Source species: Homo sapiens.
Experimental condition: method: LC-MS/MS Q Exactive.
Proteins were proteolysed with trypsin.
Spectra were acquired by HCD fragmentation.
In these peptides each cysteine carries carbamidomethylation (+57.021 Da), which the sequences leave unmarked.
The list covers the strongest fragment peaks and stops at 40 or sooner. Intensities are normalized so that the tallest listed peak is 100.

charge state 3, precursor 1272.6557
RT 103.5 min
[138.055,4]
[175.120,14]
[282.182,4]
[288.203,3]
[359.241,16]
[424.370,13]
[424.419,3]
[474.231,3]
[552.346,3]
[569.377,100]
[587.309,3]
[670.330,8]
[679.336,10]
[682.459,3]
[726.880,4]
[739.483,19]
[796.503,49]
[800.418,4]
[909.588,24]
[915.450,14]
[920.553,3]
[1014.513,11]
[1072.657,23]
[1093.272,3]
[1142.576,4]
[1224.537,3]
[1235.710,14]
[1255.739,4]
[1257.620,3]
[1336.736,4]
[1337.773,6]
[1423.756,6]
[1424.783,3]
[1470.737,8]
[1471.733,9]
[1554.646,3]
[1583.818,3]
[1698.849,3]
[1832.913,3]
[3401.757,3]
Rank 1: RMWINVDVQNTIIDGEVFDFSTYYLGGIPIAIR (prob. 0.99)
Formula: C176H267N43O50S
Share of listed intensity explained: 86%
Protein's organism: Homo sapiens
Order not shown by the fragments: R1-W3, N5-V6, N10-T11, G15-S21, P29-I30
Peak labels: 175.120 -> y1, 282.182 -> int(PIA), 288.203 -> y2, 359.241 -> y3, 474.231 -> b3, 552.346 -> y5-NH3, 569.377 -> y5, 587.309 -> b4, 670.330 -> b11-H2O²⁺, 679.336 -> b11²⁺, 682.459 -> y6, 726.880 -> b12-H2O²⁺, 739.483 -> y7, 796.503 -> y8, 800.418 -> b6, 909.588 -> y9, 915.450 -> b7, 1014.513 -> b8, 1072.657 -> y10, 1142.576 -> b9, 1235.710 -> y11, 1336.736 -> y12, 1470.737 -> b12, 1471.733 -> b12 isotope, 1583.818 -> b13, 1698.849 -> b14